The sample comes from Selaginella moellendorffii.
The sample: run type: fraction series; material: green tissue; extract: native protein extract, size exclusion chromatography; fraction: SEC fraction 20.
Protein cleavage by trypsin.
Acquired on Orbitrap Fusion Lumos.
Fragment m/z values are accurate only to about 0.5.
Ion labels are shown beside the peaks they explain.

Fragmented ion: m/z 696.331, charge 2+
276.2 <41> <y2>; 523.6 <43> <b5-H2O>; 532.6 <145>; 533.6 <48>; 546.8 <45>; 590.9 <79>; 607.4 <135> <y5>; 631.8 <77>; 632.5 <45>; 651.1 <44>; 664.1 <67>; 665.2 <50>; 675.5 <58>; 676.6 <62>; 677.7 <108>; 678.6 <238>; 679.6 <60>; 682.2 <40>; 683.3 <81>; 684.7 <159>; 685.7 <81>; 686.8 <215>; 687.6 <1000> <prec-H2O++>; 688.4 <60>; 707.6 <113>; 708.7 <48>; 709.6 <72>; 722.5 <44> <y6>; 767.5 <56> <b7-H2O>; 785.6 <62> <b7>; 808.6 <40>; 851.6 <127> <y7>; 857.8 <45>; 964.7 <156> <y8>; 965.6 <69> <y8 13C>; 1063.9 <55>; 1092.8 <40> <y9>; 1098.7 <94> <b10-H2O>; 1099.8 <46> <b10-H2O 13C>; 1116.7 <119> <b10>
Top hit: EGLKLEDTDDEK - 99%
Share of listed intensity explained: 49%; Backbone bonds with an ion: 6 of 11; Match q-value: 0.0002; Observed mass: 1390.647 Da; Order taken from the database: E1-L3, T8-D10, E11-K12